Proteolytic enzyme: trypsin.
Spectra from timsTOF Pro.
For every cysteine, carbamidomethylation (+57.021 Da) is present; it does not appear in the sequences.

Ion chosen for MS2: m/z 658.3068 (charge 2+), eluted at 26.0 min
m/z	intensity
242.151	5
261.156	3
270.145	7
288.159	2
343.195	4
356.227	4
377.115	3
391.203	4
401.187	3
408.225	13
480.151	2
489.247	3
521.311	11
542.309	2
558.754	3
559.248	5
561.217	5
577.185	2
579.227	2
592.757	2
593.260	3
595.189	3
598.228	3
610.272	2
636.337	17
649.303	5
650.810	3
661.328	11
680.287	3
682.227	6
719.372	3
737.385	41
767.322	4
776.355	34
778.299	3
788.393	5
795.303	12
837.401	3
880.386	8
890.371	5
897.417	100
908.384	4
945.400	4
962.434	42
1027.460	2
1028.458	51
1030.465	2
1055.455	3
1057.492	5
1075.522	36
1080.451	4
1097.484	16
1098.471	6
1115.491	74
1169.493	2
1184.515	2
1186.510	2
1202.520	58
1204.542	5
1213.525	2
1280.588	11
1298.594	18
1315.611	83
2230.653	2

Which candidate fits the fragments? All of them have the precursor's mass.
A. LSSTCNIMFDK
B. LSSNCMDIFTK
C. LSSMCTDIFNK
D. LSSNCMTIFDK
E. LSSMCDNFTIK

C

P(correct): 0.99
Ion assignments: {"897.417": "y7", "1315.611": "precursor", "1115.491": "y9", "1202.520": "y10", "1028.458": "y8", "737.385": "y6", "636.337": "y5", "1097.484": "y9-H2O", "408.225": "y3", "795.303": "b7", "521.311": "y4", "880.386": "y7-NH3", "270.145": "b3-H2O", "1098.471": "y9-NH3", "561.217": "b5-H2O", "649.303": "precursor-H2O^2", "890.371": "b8-H2O", "908.384": "b8", "391.203": "y3-NH3", "593.260": "y10-H2O^2 M+1", "719.372": "y6-H2O", "401.187": "b4-H2O", "261.156": "y2", "1055.455": "b9", "377.115": "int(CTD)", "592.757": "y10-H2O^2", "1184.515": "y10-H2O", "579.227": "b5", "288.159": "b3", "1169.493": "b10", "1027.460": "a9"}
Likely interfering peptide: LQIWDTAGQER, charge 2, m/z 658.84; its peaks: b2 242.151, y6 661.328, y7 776.355, y8 962.434, y9 1075.522